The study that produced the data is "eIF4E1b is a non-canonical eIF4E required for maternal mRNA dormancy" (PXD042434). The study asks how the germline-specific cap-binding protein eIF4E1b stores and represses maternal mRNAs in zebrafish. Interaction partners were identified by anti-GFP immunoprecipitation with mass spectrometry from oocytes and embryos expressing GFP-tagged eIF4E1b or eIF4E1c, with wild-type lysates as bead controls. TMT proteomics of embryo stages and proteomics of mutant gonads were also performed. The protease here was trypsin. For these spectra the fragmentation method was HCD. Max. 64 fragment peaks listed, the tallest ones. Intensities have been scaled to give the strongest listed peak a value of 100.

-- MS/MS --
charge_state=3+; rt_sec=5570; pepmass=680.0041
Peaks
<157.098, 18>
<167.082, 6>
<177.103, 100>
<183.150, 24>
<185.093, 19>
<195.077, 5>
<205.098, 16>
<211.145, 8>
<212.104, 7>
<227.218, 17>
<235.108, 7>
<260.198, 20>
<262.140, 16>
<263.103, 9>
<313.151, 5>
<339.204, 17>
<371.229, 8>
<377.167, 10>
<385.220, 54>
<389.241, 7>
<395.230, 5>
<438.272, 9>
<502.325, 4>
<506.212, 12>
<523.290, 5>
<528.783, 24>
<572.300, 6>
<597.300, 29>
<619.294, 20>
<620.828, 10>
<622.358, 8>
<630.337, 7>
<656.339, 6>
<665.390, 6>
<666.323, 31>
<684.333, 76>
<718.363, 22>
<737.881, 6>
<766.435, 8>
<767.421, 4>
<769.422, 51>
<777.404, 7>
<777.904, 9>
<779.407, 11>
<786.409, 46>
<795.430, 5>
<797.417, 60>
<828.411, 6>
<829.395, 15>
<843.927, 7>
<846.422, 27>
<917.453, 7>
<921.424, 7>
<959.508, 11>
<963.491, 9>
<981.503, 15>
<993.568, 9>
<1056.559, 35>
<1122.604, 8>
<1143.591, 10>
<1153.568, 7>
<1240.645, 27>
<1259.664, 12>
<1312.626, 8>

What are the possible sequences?
1. GFFDPNTHENLTYLELK - confident, 99%

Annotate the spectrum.
a2 177.103
b2 205.098
y2 260.198
internal PNT 313.151
y3-H2O 371.229
y3 389.241
y4 502.325
y10^2+ 630.337
y5 665.390
y12^2+ 737.881
y6 766.435
y13-H2O^2+ 777.404
y13-NH3^2+ 777.904
y13^2+ 786.409
y14^2+ 843.927
y15^2+ 917.453
y8 993.568
y9 1122.604
y10 1259.664
Probably mixed in: RLDPDSIPSPIQVIEDDK/3 at m/z 679.69, with y2 262.140, y3 377.167, b3 385.220, y4 506.212, b5 597.300, y5 619.294, b6 684.333, y6 718.363, b7 797.417, y7 846.422, y8 959.508, b9 981.503, y9 1056.559, y10 1143.591, y11 1240.645